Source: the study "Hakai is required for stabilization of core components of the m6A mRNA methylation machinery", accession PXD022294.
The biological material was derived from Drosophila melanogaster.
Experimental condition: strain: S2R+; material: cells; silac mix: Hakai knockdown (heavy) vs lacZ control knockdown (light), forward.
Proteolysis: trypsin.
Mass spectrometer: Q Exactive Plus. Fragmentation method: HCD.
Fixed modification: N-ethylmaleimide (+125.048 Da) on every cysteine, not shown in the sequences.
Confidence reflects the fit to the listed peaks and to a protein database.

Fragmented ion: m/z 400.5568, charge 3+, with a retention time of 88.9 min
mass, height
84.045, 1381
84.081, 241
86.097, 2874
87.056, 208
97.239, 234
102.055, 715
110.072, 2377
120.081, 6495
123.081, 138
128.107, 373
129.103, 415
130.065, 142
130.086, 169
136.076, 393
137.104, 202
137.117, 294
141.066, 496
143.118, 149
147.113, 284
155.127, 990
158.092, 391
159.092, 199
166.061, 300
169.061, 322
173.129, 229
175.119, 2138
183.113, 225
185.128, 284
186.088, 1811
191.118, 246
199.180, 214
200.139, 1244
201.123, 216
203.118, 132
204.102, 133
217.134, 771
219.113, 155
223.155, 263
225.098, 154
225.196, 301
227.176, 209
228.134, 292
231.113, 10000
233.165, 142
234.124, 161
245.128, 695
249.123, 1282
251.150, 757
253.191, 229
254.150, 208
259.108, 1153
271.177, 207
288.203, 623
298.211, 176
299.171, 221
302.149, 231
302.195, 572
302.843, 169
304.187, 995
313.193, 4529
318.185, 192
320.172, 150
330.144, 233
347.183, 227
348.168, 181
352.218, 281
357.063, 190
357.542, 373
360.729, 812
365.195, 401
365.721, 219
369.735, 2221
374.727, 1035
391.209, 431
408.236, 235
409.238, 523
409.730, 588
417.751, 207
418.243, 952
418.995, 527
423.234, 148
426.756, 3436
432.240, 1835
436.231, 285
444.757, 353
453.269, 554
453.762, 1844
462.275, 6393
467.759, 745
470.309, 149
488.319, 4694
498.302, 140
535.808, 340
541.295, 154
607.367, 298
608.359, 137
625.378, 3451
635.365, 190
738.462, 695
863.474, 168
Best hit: EFANLHSLLR
Estimated confidence: 99%
Not ruled out: none in contention
PTMs: none; Molecular formula: C54H86N16O15; Theoretical neutral mass: 1198.6459 Da; Precursor mass error: +2.3 ppm; Matched intensity: 68%; Backbone bonds with an ion: 8 of 9; Taxon: Drosophila melanogaster; Observed mass: 1198.649 Da; Order taken from the database: S7-L8
Marked peaks: immonium E-18 at 84.045, immonium L/I at 86.097, immonium N at 87.056, a1 at 102.055, immonium H at 110.072, immonium F at 120.081, y1-17 at 158.092, internal SL-28 at 173.129, y1 at 175.119, internal SL-18 at 183.113, internal AN at 186.088, internal FA-28 at 191.118, internal LL-28 at 199.180, internal NL-28 at 200.139, internal SL at 201.123, internal FA at 219.113, internal LH-28 at 223.155, internal HS at 225.098, internal LL at 227.176, internal NL at 228.134, a2 at 249.123, internal LH at 251.150, b2-18 at 259.108, y2-17 at 271.177, y2 at 288.203, internal ANL at 299.171, y5-18^2 at 304.187, y5^2 at 313.193, b3-18 at 330.144, y9^3 at 357.542, y6-18^2 at 360.729, internal NLH at 365.195, y6^2 at 369.735, y7-18^2 at 417.751, y7-17^2 at 418.243, y7^2 at 426.756, internal ANLH at 436.231, y8-18^2 at 453.269, y8-17^2 at 453.762, y8^2 at 462.275, y4-18 at 470.309, y4 at 488.319, y9^2 at 535.808, y5-18 at 607.367, y5 at 625.378, y6 at 738.462